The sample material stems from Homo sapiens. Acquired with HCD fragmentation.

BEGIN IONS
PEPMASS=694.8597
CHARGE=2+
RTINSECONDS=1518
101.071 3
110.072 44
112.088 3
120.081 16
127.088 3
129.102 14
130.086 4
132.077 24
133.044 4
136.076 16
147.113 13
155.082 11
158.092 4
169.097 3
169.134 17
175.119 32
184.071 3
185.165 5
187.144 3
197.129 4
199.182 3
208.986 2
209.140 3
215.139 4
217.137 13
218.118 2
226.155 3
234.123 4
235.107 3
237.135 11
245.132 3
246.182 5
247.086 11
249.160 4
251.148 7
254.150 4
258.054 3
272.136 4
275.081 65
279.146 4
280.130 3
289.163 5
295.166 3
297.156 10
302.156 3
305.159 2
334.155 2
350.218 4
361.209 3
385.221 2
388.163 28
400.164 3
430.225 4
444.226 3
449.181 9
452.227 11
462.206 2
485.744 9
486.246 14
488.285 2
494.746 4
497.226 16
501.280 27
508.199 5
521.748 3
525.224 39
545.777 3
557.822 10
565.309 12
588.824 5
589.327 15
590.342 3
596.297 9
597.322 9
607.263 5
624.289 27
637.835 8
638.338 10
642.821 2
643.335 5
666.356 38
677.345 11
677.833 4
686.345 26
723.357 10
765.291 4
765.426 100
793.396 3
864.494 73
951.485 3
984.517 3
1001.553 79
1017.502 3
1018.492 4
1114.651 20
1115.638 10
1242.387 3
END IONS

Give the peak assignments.
y1 (175.119); y2 (289.163); y3 (452.227); y4 (565.309); y5 (666.356); y6 (765.426); y7 (864.494); y8 (1001.553); y8²⁺ (501.280); y9²⁺ (557.822); y10²⁺ (637.835); b2 (275.081); b3 (388.163); b4 (525.224); b5 (624.289); b6 (723.357); y1-NH3 (158.092); y2-NH3 (272.136); b2-NH3 (258.054); b4-NH3 (508.199); b5-NH3 (607.263); a2 (247.086); a4 (497.226); a5 (596.297); parent-NH3²⁺ (686.345); internal TL-CO (187.144); internal TL-H2O (197.129); internal HV-CO (209.140); internal TL (215.139); internal HV (237.135); internal LH (251.148); internal LHV (350.218); imm(H) (110.072); imm(R-NH3) (112.088); imm(C(cam)) (133.044); imm(Y) (136.076); y10²⁺ 13C (638.338)

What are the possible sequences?
NC(cam)LHVVTLYNR, 0.99

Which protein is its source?
Glycogen phosphorylase, brain form (PYGB, P11216), residues 580 to 590.

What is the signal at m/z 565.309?
Ion y4 is the peak at m/z 565.309: the last 4 residues (LYNR), charge 1+.

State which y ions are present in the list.
y1, y2, y3, y4, y5, y6, y7, y8, y9 and y10.